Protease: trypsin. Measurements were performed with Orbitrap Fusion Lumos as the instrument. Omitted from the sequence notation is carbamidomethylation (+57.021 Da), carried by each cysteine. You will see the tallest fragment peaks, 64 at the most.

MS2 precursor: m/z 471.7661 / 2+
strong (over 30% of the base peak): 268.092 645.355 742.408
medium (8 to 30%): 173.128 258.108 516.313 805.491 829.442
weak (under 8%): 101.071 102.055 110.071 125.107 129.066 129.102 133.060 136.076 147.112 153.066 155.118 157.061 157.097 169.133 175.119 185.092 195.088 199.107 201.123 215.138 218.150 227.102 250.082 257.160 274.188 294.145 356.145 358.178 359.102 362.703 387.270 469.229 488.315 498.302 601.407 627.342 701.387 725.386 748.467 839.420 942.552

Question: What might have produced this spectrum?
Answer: LSPEELVR
Estimated confidence: 0.99

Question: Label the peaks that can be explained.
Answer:
Imm-E 102.055
internal-SP-CO 157.097
a2 173.128
y1 175.119
internal-SP 185.092
internal-PE-CO 199.107
b2 201.123
internal-PE 227.102
y2-NH3 257.160
y2 274.188
internal-PEE 356.145
y6-H2O^2+ 362.703
y3 387.270
internal-PEEL 469.229
y4-H2O 498.302
y4 516.313
y5-H2O 627.342
y5 645.355
y6-NH3 725.386
y6 742.408
y7 829.442

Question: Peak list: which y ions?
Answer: y1, y2, y3, y4, y5, y6 and y7.